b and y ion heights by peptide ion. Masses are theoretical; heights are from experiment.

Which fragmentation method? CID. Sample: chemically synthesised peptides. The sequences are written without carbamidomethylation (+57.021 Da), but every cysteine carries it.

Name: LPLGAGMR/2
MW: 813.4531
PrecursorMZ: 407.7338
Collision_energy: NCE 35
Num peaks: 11
211.144 120 b2
302.665 50 y6++
324.228 40 b3
351.192 999 y7++
363.181 50 y3
381.250 20 b4
434.218 40 y4
452.287 20 b5
491.239 310 y5
604.324 280 y6
701.376 70 y7

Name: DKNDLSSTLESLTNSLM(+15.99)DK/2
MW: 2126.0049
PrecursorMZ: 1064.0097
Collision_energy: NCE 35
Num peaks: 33
473.199 130 b4
522.259 87 y4
586.283 174 b5
609.291 174 y5
673.315 87 b6
723.334 217 y6
760.347 174 b7
803.384 43 b15++
824.382 391 y7
859.926 43 b16++
861.395 174 b8
885.427 43 y16++
933.443 130 b17++
937.466 174 y8
942.449 130 y17++
974.479 478 b9
990.957 130 b18++
1006.496 999 y18++
1024.498 695 y9
1103.521 391 b10
1153.541 434 y10
1190.554 174 b11
1266.625 348 y11
1303.638 261 b12
1367.672 261 y12
1404.685 130 b13
1454.704 348 y13
1518.728 130 b14
1541.736 521 y14
1605.760 87 b15
1654.820 174 y15
1718.844 87 b16
1883.890 87 y17

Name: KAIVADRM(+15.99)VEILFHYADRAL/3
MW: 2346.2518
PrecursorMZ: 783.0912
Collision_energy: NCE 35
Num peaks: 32
359.240 250 y3
423.217 300 y7++
474.267 50 y4
496.751 100 y8++
545.304 400 y5
553.293 150 y9++
565.305 200 b10++
598.356 200 b6
609.835 200 y10++
621.847 250 b11++
674.356 50 y11++
678.389 549 b12++
708.367 999 y6
723.891 150 y12++
751.924 400 b13++
754.457 100 b7
820.453 400 b14++
845.426 649 y7
875.459 350 y14++
901.985 400 b15++
937.503 150 b16++
968.491 200 y16++
992.495 500 y8
995.017 250 b17++
1018.025 200 y17++
1074.567 100 y18++
1105.579 150 y9
1108.586 100 b19++
1110.086 200 y19++
1129.603 100 b10
1355.771 100 b12
1502.840 100 b13

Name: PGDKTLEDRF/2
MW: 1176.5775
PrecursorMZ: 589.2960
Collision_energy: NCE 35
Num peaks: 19
270.108 260 b3
322.187 310 y2
398.203 320 b4
428.706 10 b8++
437.214 420 y3
454.745 150 y7++
499.251 70 b5
506.757 360 b9++
512.259 140 y8++
540.770 210 y9++
566.257 240 y4
612.335 70 b6
679.341 559 y5
741.378 270 b7
780.389 999 y6
856.405 240 b8
908.484 190 y7
1023.511 60 y8
1080.532 80 y9

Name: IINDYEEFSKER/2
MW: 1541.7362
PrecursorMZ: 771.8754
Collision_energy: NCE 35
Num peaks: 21
227.175 20 b2
304.162 50 y2
341.218 20 b3
432.257 50 y3
456.245 70 b4
519.289 150 y4
544.256 70 y8++
601.770 80 y9++
619.309 20 b5
658.791 999 y10++
666.357 180 y5
715.333 160 y11++
748.351 30 b6
795.400 210 y6
877.394 20 b7
924.442 280 y7
1024.462 20 b8
1087.505 280 y8
1202.532 120 y9
1316.575 310 y10
1368.632 50 b11

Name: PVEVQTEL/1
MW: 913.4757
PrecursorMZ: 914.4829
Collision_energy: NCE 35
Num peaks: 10
326.171 180 b3
362.192 50 y3
425.239 260 b4
490.251 130 y4
553.298 569 b5
589.319 70 y5
654.346 280 b6
718.362 20 y6
783.388 999 b7
817.430 20 y7

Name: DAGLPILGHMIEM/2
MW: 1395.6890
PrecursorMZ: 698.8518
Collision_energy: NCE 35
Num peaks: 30
244.093 160 b3
279.101 80 y2
357.177 270 b4
359.157 20 y6++
392.185 10 y3
415.699 10 y7++
454.230 100 b5
472.241 70 y8++
503.263 30 b10++
520.767 190 y9++
523.225 20 y4
559.805 60 b11++
567.314 360 b6
577.309 50 y10++
605.820 50 y11++
624.326 430 b12++
641.338 30 y12++
660.284 40 y5
680.398 460 b7
717.306 110 y6
737.419 20 b8
830.390 190 y7
874.478 20 b9
943.474 30 y8
1005.519 40 b10
1040.527 999 y9
1118.603 529 b11
1153.611 30 y10
1210.632 10 y11
1247.645 110 b12

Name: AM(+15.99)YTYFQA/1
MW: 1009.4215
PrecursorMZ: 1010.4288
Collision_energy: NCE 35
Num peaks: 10
365.182 50 y3
382.143 50 b3
483.191 80 b4
528.245 80 y4
629.293 110 y5
646.254 340 b5
792.356 200 y6
793.323 699 b6
921.381 999 b7
939.392 10 y7